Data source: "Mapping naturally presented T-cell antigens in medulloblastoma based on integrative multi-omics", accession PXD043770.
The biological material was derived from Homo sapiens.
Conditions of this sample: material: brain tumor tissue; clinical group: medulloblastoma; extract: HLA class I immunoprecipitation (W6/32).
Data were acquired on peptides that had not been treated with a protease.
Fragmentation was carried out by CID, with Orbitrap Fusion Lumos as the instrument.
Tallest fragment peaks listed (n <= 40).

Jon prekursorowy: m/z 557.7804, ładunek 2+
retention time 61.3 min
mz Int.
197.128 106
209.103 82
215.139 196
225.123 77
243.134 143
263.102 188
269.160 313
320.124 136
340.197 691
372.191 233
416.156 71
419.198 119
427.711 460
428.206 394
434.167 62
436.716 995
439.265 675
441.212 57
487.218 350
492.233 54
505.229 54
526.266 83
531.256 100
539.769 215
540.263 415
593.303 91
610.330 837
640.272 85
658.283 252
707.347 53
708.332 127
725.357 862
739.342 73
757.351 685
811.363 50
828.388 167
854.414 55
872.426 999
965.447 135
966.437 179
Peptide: EIFDGNVAHI
Probability correct: 0.99
Also possible: none in contention
Molecular formula: C50H75N13O16; Theoretical neutral mass: 1113.5455 Da; Bonds covered: 7 of 9; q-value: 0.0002; Protein's organism: Homo sapiens; Precursor neutral mass: 1113.546 Da; Order not shown by the fragments: E1-I2, G5-N6
Annotated peaks:
209.103	int AH
215.139	a2
225.123	b2-18
243.134	b2
263.102	int FD
269.160	y2
320.124	int FDG
340.197	y3
372.191	b3-18
427.711	y8-18^2+
428.206	y8-17^2+
434.167	int FDGN
436.716	y8^2+
439.265	y4
487.218	b4-18
492.233	b9^2+
505.229	b4
593.303	y6-17
610.330	y6
658.283	b6-18
707.347	y7-18
708.332	y7-17
725.357	y7
757.351	b7-18
828.388	b8-18
854.414	y8-18
872.426	y8
965.447	b9-18
966.437	b9-17